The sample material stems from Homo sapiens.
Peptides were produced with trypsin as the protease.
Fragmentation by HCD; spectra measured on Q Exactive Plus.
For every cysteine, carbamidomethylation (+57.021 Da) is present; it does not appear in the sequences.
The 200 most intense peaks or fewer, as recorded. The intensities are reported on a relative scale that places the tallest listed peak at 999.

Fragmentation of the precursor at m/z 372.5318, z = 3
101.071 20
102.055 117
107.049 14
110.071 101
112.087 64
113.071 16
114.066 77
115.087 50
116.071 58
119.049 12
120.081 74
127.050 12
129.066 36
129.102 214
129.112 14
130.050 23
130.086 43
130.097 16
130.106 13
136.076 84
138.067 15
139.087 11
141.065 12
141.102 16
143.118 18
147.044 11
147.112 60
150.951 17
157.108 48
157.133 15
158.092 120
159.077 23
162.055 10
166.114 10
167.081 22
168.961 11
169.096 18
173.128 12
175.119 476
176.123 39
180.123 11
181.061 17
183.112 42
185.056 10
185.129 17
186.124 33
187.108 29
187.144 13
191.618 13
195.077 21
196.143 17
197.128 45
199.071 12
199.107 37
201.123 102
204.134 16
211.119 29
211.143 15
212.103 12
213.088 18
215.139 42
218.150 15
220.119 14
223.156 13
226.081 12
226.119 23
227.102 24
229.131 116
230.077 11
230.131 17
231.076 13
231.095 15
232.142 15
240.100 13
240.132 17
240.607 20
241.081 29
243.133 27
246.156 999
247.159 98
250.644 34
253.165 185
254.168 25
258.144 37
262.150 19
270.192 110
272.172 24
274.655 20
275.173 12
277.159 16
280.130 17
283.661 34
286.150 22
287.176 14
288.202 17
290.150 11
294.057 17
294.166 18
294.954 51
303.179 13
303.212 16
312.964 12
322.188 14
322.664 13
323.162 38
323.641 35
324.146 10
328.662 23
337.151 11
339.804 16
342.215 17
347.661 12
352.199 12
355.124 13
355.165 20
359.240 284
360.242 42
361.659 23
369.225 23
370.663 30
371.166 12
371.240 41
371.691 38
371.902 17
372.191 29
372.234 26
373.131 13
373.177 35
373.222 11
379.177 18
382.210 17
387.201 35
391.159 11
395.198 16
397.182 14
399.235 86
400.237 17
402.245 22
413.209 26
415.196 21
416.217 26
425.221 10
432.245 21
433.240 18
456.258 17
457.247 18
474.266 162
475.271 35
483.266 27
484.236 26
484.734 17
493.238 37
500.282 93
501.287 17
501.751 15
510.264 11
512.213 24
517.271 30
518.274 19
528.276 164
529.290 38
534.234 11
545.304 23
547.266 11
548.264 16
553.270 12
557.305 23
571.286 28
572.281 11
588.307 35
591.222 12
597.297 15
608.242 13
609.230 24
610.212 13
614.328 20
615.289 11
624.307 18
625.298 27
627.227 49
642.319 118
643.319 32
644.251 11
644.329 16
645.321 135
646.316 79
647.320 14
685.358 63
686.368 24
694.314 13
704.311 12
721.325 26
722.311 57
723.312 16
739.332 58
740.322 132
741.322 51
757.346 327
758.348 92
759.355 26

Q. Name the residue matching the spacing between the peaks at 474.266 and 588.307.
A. The gap amounts to 114.041; the matching residue is asparagine (N) at residue mass 114.043.

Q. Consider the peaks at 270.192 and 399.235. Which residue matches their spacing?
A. Delta = 129.043; match: glutamate (E) (residue mass 129.043).

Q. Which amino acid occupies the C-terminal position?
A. Arginine (R).

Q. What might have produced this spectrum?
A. LREENDIAR
Probability correct: 0.99

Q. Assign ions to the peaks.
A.
102.055 E immonium
112.087 R-NH3 immonium
129.112 R immonium
157.108 y(1)-H2O
157.133 internal IA-CO
158.092 y(1)-NH3
175.119 y(1)
176.123 y(1) isotope
180.123 y(3) 2+
185.129 internal IA
229.131 y(2)-NH3
230.077 internal ND
230.131 y(2)-NH3 isotope
246.156 y(2)
247.159 y(2) isotope
253.165 b(2)-NH3
254.168 b(2)-NH3 isotope
270.192 b(2)
286.150 internal RE
342.215 y(3)-NH3
359.240 y(3)
360.242 y(3) isotope
370.663 b(6)-NH3 2+
371.166 b(6)-NH3 2+ isotope
379.177 b(6) 2+
382.210 b(3)-NH3
397.182 internal REE-H2O
399.235 b(3)
400.237 b(3) isotope
415.196 internal REE
456.258 y(4)-H2O
474.266 y(4)
475.271 y(4) isotope
493.238 y(8)-NH3 2+
500.282 a(4)
501.287 a(4) isotope
501.751 y(8) 2+
510.264 b(4)-H2O
528.276 b(4)
571.286 y(5)-NH3
588.307 y(5)
614.328 a(5)
624.307 b(5)-H2O
625.298 b(5)-NH3
642.319 b(5)
643.319 b(5) isotope
739.332 b(6)-H2O
740.322 b(6)-NH3
741.322 b(6)-NH3 isotope
757.346 b(6)
758.348 b(6) isotope
759.355 b(6) 2nd isotope

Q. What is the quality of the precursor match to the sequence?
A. Error in ppm: +0.4 (calculated m/z 372.5316).